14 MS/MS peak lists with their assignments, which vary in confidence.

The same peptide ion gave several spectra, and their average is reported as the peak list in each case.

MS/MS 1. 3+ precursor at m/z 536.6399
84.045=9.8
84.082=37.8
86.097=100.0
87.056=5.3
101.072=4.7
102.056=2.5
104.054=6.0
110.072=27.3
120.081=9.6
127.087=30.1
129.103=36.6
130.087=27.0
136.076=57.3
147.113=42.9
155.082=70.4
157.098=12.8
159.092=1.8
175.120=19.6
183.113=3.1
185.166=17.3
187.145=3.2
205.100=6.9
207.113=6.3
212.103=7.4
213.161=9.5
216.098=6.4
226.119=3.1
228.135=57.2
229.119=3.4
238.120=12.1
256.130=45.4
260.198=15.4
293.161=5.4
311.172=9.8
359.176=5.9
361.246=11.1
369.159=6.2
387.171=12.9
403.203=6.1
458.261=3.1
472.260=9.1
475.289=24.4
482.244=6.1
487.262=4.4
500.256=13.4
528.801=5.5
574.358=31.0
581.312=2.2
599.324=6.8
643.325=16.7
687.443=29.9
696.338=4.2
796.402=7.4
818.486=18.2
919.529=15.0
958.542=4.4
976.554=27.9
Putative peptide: GLHARPGTMLVNTIK
ID confidence: 0.99
PTMs: none | Formula: C70H122N22O19S | Calculated mass: 1606.8977 Da | Species: Escherichia coli
Ion assignments: 147.113: y1 | 260.198: y2 | 361.246: y3 | 475.289: y4 | 574.358: y5 | 687.443: y6 | 818.486: y7 | 919.529: y8 | 976.554: y9 | 129.103: y1-18 | 130.087: y1-17 | 458.261: y4-17 | 958.542: y9-18 | 238.120: int PGT-18 | 256.130: int PGT | 387.171: int PGTM | 403.203: int GTML | 500.256: int PGTML | 599.324: int PGTMLV | 84.082: immonium K-17 | 86.097: immonium L/I | 87.056: immonium N | 104.054: immonium M | 110.072: immonium H

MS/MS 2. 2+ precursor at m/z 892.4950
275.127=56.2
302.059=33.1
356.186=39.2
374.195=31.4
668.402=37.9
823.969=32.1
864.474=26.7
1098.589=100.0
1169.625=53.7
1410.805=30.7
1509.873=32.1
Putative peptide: HHVLKAPHPSPLSAHR
ID confidence: 0.90
PTMs: none | Formula: C80H126N28O19 | Calculated mass: 1782.9754 Da | Species: Escherichia coli
Ion assignments: 864.474: y8 | 1098.589: y10 | 1169.625: y11 | 1410.805: y13 | 1509.873: y14 | 823.969: y15^2 | 275.127: b2 | 374.195: b3 | 356.186: b3-18 | 668.402: b6-18

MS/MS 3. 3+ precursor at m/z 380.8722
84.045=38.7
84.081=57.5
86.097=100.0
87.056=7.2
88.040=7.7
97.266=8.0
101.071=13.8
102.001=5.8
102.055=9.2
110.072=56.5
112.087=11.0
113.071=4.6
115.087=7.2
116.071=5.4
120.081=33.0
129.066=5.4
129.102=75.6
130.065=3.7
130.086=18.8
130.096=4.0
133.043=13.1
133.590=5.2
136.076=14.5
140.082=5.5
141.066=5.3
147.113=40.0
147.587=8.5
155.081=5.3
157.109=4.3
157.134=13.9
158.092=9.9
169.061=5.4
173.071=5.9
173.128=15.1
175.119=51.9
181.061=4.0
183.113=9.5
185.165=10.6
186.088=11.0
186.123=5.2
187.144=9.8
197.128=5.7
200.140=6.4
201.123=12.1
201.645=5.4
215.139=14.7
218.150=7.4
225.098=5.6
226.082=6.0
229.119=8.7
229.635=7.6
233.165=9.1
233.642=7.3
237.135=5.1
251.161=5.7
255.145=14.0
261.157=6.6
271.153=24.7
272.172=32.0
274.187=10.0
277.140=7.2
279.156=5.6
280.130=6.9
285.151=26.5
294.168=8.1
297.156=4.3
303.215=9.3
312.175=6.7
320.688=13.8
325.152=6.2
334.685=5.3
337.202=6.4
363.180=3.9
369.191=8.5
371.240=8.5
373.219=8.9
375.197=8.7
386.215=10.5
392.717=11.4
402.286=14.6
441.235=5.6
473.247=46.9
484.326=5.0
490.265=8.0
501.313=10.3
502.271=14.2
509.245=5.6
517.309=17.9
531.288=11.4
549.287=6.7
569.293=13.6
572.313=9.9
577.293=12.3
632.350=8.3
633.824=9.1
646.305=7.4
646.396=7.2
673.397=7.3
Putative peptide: HRFQVSNPR
ID confidence: 0.99
PTMs: none | Formula: C49H77N19O13 | Calculated mass: 1139.5948 Da | Species: Escherichia coli
Ion assignments: 175.119: y1 | 272.172: y2 | 386.215: y3 | 473.247: y4 | 572.313: y5 | 502.271: y8^2 | 294.168: b2 | 147.587: b2^2 | 441.235: b3 | 569.293: b4 | 285.151: b4^2 | 334.685: b5^2 | 157.109: y1-18 | 158.092: y1-17 | 255.145: y2-17 | 369.191: y3-17 | 277.140: b2-17 | 375.197: precursor-17^3 | 84.045: immonium Q-17 | 87.056: immonium N | 101.071: immonium Q | 110.072: immonium H | 112.087: immonium R-17 | 120.081: immonium F

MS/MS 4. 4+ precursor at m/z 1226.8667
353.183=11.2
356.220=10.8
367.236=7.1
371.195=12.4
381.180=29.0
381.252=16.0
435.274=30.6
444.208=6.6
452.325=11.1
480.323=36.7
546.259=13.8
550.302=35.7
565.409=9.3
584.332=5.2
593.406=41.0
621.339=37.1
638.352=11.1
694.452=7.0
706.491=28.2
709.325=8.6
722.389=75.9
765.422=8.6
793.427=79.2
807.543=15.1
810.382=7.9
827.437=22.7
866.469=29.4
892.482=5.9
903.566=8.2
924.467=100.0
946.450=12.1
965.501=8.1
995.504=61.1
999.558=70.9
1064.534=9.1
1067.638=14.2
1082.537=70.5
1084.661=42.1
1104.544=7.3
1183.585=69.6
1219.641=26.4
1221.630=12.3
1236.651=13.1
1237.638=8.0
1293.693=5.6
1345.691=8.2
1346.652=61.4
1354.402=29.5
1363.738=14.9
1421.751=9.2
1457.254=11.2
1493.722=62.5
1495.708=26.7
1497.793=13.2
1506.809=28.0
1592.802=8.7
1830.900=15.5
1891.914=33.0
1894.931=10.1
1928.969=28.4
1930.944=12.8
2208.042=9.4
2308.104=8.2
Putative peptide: GLPLVLLTNYPSQTGQDLAN(deam)RFATAGVDVPDSVFYTSAMATADFLR
ID confidence: 0.85
PTMs: deamidation on N20 | Formula: C220H339N55O70S | Calculated mass: 4903.4379 Da | Species: Escherichia coli
Ion assignments: 435.274: y3 | 550.302: y4 | 621.339: y5 | 722.389: y6 | 793.427: y7 | 924.467: y8 | 995.504: y9 | 1082.537: y10 | 1183.585: y11 | 1346.652: y12 | 1493.722: y13 | 1592.802: y14 | 1891.914: y17 | 946.450: y17^2 | 381.252: b4 | 480.323: b5 | 593.406: b6 | 706.491: b7 | 807.543: b8 | 353.183: y6-17^2 | 1064.534: y10-18 | 903.566: b9-18 | 452.325: a5 | 565.409: a6 | 371.195: int GVDV | 546.259: int PDSVF | 709.325: int PDSVFY

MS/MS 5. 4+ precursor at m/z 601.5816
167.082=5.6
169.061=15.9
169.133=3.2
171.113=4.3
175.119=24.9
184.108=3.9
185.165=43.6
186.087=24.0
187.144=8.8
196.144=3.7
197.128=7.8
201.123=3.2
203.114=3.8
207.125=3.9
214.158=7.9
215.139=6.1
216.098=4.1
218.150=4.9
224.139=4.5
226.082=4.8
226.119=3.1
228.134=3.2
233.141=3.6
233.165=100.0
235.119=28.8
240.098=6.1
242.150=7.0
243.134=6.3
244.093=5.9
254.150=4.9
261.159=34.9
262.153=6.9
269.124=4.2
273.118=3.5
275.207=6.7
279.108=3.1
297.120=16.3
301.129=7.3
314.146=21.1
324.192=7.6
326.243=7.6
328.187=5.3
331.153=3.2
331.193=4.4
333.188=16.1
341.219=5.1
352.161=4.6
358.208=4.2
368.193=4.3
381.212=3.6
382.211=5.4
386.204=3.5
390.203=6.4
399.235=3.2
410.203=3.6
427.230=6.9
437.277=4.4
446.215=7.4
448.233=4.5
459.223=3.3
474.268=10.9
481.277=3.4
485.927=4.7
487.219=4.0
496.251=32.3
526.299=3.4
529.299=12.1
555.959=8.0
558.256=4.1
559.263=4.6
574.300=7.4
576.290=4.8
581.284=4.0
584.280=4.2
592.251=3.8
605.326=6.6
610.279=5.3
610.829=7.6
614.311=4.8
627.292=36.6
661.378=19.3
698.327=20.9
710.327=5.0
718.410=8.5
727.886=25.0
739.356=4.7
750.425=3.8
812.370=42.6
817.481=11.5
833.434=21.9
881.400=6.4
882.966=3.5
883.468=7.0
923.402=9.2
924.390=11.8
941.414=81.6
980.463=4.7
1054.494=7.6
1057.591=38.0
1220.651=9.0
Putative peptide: GQQLVLVPNPHYPGNKPNFKR
ID confidence: 0.99
PTMs: none | Formula: C110H171N33O28 | Calculated mass: 2402.2971 Da | Species: Escherichia coli
Ion assignments: 175.119: y1 | 661.378: y5 | 331.193: y5^2 | 1057.591: y9 | 529.299: y9^2 | 1220.651: y10 | 610.829: y10^2 | 727.886: y12^2 | 833.434: y14^2 | 555.959: y14^3 | 882.966: y15^2 | 186.087: b2 | 314.146: b3 | 427.230: b4 | 526.299: b5 | 169.061: b2-17 | 297.120: b3-17 | 410.203: b4-17 | 399.235: a4 | 269.124: int PGN | 326.243: int LVL | 341.219: int QLV | 446.215: int PNPH | 883.468: y15^2+i

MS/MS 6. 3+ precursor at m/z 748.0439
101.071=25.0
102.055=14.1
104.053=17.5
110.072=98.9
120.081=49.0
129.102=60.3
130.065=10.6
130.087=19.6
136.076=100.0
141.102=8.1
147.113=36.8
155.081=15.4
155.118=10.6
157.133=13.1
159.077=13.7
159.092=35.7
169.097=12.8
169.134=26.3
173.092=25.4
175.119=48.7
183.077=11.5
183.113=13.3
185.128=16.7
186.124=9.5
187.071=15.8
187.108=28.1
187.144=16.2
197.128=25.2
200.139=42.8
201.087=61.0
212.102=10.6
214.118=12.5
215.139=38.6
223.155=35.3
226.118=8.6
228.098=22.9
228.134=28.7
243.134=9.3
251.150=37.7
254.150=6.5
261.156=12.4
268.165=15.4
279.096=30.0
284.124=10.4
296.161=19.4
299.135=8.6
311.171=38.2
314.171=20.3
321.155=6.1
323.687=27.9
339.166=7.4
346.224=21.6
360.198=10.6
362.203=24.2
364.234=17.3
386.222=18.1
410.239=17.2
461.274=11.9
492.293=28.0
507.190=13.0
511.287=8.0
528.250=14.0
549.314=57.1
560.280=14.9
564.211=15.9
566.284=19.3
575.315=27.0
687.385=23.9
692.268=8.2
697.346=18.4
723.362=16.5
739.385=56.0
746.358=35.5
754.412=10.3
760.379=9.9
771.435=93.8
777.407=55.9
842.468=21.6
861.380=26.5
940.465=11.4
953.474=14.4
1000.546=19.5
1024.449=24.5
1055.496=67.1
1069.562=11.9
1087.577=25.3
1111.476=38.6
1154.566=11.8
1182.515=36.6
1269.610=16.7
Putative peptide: HIIQGPMYDVSGTAPVN(deam)VTNK
ID confidence: 0.99
PTMs: deamidation on N17 | Formula: C98H156N26O32S | Calculated mass: 2241.1100 Da | Species: Escherichia coli
Ion assignments: 147.113: y1 | 261.156: y2 | 362.203: y3 | 461.274: y4 | 251.150: b2 | 364.234: b3 | 492.293: b4 | 549.314: b5 | 323.687: b6^2 | 777.407: b7 | 940.465: b8 | 1055.496: b9 | 528.250: b9^2 | 1154.566: b10 | 129.102: y1-18 | 130.087: y1-17 | 173.092: y3-17^2 | 754.412: y7-18 | 346.224: b3-18 | 760.379: b7-17 | 223.155: a2 | 268.165: int APV | 314.171: int VN(deam)V | 507.190: int PMYD | 101.071: immonium Q | 104.053: immonium M | 110.072: immonium H | 136.076: immonium Y

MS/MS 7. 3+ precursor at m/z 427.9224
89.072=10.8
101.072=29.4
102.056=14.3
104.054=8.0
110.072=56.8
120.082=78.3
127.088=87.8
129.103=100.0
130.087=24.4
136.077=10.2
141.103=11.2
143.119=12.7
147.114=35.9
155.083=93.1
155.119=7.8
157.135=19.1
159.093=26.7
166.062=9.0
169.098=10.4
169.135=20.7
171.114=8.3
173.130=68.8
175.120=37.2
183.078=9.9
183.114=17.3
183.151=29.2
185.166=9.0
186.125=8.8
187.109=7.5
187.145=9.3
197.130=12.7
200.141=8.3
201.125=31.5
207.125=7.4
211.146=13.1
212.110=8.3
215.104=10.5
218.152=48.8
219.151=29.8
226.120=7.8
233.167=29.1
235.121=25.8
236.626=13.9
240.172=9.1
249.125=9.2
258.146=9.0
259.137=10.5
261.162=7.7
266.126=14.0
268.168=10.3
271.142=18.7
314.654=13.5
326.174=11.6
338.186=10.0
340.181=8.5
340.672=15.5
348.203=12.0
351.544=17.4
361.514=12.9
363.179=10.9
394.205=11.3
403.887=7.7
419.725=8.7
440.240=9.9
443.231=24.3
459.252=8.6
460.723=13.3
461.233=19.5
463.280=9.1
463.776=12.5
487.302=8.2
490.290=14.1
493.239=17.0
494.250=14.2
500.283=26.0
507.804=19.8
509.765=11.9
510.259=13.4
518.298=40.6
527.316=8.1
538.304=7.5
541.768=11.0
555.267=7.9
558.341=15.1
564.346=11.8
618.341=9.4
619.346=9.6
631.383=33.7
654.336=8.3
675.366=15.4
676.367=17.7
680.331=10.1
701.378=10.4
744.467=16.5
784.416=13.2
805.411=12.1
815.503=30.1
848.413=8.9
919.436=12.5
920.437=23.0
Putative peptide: GPIAQALIGKDAK
ID confidence: 0.99
PTMs: none | Formula: C57H100N16O17 | Calculated mass: 1280.7452 Da | Species: Escherichia coli
Ion assignments: 147.114: y1 | 218.152: y2 | 518.298: y5 | 631.383: y6 | 744.467: y7 | 815.503: y8 | 507.804: y10^2 | 564.346: y11^2 | 155.083: b2 | 268.168: b3 | 538.304: b6 | 129.103: y1-18 | 130.087: y1-17 | 200.141: y2-18 | 201.125: y2-17 | 500.283: y5-18 | 463.280: y9-18^2 | 463.776: y9-17^2 | 127.088: a2 | 240.172: a3 | 271.142: int AQA | 101.072: immonium Q

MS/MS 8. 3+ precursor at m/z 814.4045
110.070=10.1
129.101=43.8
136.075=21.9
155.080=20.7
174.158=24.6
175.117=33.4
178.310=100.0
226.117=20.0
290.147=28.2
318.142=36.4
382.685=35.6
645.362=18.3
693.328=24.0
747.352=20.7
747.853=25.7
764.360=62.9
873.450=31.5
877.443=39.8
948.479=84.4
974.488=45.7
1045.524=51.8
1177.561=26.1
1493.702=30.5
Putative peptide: HN(deam)INVNAIAPGYMATNNTQQLR
ID confidence: 0.50
Other possibilities: HNIN(deam)VNAIAPGYMATNNTQQLR (0.25); HNINVN(deam)AIAPGYMATNNTQQLR (0.15)
Species: Escherichia coli
Ion assignments (top candidate): 175.117: y1 | 645.362: y5 | 873.450: y7 | 974.488: y8 | 1493.702: y13 | 747.352: y13^2 | 290.147: b5^2 | 693.328: b6 | 764.360: b7 | 382.685: b7^2 | 877.443: b8 | 948.479: b9 | 1045.524: b10 | 155.080: int PG | 226.117: int APG | 318.142: int PGY | 110.070: immonium H | 136.075: immonium Y | 747.853: y13^2+i

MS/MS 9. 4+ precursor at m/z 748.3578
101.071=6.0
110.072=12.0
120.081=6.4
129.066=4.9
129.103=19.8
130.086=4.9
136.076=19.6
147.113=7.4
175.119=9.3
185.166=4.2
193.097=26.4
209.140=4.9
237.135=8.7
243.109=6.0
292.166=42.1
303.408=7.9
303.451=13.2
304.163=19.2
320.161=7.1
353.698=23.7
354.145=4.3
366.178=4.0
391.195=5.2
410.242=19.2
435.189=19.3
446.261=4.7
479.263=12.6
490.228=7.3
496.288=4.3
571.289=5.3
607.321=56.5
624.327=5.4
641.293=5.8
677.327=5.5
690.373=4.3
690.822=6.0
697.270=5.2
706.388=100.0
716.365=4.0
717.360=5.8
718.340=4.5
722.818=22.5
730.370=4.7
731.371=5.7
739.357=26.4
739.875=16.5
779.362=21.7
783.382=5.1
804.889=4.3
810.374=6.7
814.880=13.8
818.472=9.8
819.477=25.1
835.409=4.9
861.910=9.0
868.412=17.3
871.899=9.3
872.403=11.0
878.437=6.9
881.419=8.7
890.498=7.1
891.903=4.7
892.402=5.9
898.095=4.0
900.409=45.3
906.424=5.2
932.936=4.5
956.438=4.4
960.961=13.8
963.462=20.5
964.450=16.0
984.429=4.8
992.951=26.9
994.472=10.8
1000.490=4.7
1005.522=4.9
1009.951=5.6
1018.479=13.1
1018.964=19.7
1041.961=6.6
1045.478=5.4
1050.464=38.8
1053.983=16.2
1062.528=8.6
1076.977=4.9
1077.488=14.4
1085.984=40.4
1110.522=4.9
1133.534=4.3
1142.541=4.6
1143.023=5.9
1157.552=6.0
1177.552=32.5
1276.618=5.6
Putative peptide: HVEIQVLADGQGN(deam)AIYLAERDC(cam)SM(ox)QR
ID confidence: 0.98
PTMs: deamidation on N13, carbamidomethylation on C22 and oxidation on M24 | Formula: C124H200N38O44S2 | Calculated mass: 2989.4022 Da | Species: Escherichia coli
Ion assignments: 175.119: y1 | 697.270: y5 | 641.293: y10^2 | 722.818: y11^2 | 779.362: y12^2 | 814.880: y13^2 | 872.403: y14^2 | 1143.023: y20^2 | 237.135: b2 | 366.178: b3 | 479.263: b4 | 607.321: b5 | 304.163: b5^2 | 706.388: b6 | 353.698: b6^2 | 819.477: b7 | 410.242: b7^2 | 890.498: b8 | 1005.522: b9 | 624.327: b12^2 | 717.360: b14^2 | 690.822: y11-64^2 | 891.903: y15-18^2 | 892.402: y15-17^2 | 956.438: y16-17^2 | 984.429: y17-18^2 | 1041.961: y18-18^2 | 1077.488: y19-18^2 | 209.140: a2 | 243.109: int GQG | 101.071: immonium Q | 110.072: immonium H | 136.076: immonium Y

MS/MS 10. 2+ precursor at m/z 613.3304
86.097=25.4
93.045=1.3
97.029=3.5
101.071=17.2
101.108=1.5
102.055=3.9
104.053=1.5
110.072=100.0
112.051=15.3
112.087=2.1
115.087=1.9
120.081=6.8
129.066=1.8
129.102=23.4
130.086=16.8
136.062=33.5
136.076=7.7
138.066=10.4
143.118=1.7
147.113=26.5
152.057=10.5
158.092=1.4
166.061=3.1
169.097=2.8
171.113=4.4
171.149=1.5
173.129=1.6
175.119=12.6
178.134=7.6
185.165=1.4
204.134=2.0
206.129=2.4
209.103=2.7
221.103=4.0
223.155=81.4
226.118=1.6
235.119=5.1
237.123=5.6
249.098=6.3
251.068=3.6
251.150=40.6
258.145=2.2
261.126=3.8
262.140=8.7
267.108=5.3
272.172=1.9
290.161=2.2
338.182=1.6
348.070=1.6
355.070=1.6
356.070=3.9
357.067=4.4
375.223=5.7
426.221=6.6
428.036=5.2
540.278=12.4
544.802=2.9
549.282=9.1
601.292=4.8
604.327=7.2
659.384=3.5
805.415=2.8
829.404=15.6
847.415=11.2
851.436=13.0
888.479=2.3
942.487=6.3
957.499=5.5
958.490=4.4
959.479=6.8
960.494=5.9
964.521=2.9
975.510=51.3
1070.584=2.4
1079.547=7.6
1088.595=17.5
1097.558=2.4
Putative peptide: HISLREDLDK
ID confidence: 0.99
PTMs: none | Formula: C52H88N16O18 | Calculated mass: 1224.6463 Da | Species: Escherichia coli
Ion assignments: 147.113: y1 | 262.140: y2 | 375.223: y3 | 888.479: y7 | 975.510: y8 | 1088.595: y9 | 544.802: y9^2 | 251.150: b2 | 338.182: b3 | 851.436: b7 | 426.221: b7^2 | 964.521: b8 | 1079.547: b9 | 540.278: b9^2 | 129.102: y1-18 | 130.086: y1-17 | 957.499: y8-18 | 958.490: y8-17 | 1070.584: y9-18 | 223.155: a2 | 604.327: precursor-18^2 | 86.097: immonium L/I | 101.108: immonium K | 102.055: immonium E | 110.072: immonium H | 112.087: immonium R-17

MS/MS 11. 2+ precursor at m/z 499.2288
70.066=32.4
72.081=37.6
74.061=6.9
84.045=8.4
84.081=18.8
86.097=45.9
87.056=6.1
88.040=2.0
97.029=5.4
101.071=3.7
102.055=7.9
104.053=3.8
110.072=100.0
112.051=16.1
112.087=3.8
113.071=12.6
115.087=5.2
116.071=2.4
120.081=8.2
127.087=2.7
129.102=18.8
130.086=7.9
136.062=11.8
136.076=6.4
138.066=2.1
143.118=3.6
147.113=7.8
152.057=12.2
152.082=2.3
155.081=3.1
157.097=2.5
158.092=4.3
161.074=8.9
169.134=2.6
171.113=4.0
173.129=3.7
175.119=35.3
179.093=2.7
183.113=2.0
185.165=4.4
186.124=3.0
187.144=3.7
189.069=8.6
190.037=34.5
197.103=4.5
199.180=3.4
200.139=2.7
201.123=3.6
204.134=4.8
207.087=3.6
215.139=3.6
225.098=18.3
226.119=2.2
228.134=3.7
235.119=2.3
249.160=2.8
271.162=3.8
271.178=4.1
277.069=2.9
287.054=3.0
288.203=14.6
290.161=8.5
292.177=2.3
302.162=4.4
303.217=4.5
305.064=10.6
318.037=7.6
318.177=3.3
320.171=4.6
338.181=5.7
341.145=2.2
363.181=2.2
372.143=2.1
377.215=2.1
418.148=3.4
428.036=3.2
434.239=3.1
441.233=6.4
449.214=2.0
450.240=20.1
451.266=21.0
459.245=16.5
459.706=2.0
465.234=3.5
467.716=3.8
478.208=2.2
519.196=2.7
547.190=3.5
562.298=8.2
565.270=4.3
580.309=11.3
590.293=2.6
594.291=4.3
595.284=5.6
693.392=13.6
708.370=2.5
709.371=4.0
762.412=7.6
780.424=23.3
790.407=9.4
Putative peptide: H(ph)SIEYLR
ID confidence: 0.99
PTMs: phosphorylation on H1 | Formula: C41H65N12O15P | Calculated mass: 996.4430 Da | Species: Escherichia coli
Ion assignments: 175.119: y1 | 288.203: y2 | 451.266: y3 | 580.309: y4 | 693.392: y5 | 780.424: y6 | 305.064: b2 | 418.148: b3 | 547.190: b4 | 158.092: y1-17 | 271.178: y2-17 | 434.239: y3-17 | 562.298: y4-18 | 762.412: y6-18 | 287.054: b2-18 | 190.037: a1 | 277.069: a2 | 519.196: a4 | 450.240: precursor-98^2 | 173.129: int SI-28 | 183.113: int SI-18 | 201.123: int SI | 84.045: immonium E-18 | 86.097: immonium L/I | 102.055: immonium E | 110.072: immonium H | 112.087: immonium R-17 | 136.076: immonium Y

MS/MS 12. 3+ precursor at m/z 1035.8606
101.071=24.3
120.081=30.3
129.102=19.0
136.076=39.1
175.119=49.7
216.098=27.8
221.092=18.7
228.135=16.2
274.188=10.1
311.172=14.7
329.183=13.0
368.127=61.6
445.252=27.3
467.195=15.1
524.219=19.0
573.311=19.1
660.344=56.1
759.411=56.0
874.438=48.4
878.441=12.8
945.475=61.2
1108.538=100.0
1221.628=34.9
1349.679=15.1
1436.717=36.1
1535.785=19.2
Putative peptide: GYM(ox)VGPN(deam)GPVNLQIIVSQLYADVSQGNVR
ID confidence: 0.85
Other possibilities: GYM(ox)VGPNGPVN(deam)LQIIVSQLYADVSQGNVR (0.15)
PTMs: oxidation on M3 and deamidation on N7 | Formula: C136H217N37O44S | Calculated mass: 3104.5601 Da | Species: Escherichia coli
Ion assignments (top candidate): 175.119: y1 | 274.188: y2 | 445.252: y4 | 573.311: y5 | 660.344: y6 | 759.411: y7 | 874.438: y8 | 945.475: y9 | 1108.538: y10 | 1221.628: y11 | 1349.679: y12 | 1436.717: y13 | 1535.785: y14 | 221.092: b2 | 368.127: b3 | 467.195: b4 | 524.219: b5 | 216.098: int SQ | 228.135: int NL | 311.172: int PVN | 329.183: int SQL | 101.071: immonium Q | 136.076: immonium Y

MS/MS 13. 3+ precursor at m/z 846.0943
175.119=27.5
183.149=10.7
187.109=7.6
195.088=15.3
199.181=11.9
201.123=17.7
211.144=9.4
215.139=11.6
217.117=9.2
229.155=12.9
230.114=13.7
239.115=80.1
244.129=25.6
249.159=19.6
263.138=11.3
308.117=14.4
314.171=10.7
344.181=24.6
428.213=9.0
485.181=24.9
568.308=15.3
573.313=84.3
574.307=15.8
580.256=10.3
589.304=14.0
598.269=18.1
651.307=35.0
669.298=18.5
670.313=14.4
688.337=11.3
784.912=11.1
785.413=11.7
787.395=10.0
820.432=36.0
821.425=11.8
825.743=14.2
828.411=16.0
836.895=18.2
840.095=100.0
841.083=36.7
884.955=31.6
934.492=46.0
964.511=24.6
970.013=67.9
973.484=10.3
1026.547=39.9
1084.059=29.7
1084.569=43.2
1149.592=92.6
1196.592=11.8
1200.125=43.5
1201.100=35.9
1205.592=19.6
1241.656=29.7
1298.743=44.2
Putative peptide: HTMDIAVEAGNLAQAIGRN(deam)GQNVR
ID confidence: 0.98
PTMs: deamidation on N19 | Formula: C104H174N36O36S | Calculated mass: 2535.2612 Da | Species: Escherichia coli
Ion assignments: 175.119: y1 | 573.313: y5 | 688.337: y6 | 784.912: y15^2 | 820.432: y16^2 | 884.955: y17^2 | 934.492: y18^2 | 970.013: y19^2 | 1026.547: y20^2 | 1084.059: y21^2 | 1149.592: y22^2 | 1200.125: y23^2 | 239.115: b2 | 485.181: b4 | 598.269: b5 | 669.298: b6 | 1196.592: y11-17 | 580.256: b5-18 | 651.307: b6-18 | 973.484: b19-18^2 | 840.095: precursor-18^3 | 574.307: y5+i | 670.313: b6+i | 785.413: y15^2+i | 1084.569: y21^2+i

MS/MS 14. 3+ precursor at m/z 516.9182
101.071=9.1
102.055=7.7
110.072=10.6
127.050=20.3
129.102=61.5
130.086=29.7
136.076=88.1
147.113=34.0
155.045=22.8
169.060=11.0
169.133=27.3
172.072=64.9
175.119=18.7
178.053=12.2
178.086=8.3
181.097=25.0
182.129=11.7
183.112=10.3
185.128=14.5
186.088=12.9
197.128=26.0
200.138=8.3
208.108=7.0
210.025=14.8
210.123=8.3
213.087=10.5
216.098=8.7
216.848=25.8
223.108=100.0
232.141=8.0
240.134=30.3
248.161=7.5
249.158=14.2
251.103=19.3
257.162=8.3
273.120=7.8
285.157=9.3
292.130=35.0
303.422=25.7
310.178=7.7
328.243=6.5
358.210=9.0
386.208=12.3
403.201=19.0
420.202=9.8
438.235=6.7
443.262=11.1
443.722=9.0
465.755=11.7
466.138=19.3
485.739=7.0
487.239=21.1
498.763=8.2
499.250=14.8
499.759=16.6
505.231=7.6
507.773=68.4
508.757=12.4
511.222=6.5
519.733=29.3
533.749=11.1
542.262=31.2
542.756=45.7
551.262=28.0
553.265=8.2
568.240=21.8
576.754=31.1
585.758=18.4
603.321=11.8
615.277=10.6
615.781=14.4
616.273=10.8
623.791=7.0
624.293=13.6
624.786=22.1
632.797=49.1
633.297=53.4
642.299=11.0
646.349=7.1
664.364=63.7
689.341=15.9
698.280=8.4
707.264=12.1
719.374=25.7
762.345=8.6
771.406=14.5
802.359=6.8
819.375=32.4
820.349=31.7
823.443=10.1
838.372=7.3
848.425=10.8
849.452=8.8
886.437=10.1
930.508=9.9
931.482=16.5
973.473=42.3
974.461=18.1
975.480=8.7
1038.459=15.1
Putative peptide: GNIYQSDGERAPNK
ID confidence: 0.99
PTMs: none | Formula: C64H101N21O24 | Calculated mass: 1547.7328 Da
Ion assignments: 147.113: y1 | 358.210: y3 | 771.406: y7 | 386.208: y7^2 | 886.437: y8 | 443.722: y8^2 | 973.473: y9 | 487.239: y9^2 | 551.262: y10^2 | 632.797: y11^2 | 689.341: y12^2 | 172.072: b2 | 285.157: b3 | 129.102: y1-18 | 130.086: y1-17 | 542.262: y10-18^2 | 542.756: y10-17^2 | 623.791: y11-18^2 | 624.293: y11-17^2 | 155.045: b2-17 | 257.162: a3 | 101.071: immonium Q | 102.055: immonium E | 136.076: immonium Y | 633.297: y11^2+i | 974.461: y9+i | 975.480: y9+2i

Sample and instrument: Sample from Escherichia coli. Acquired with HCD fragmentation.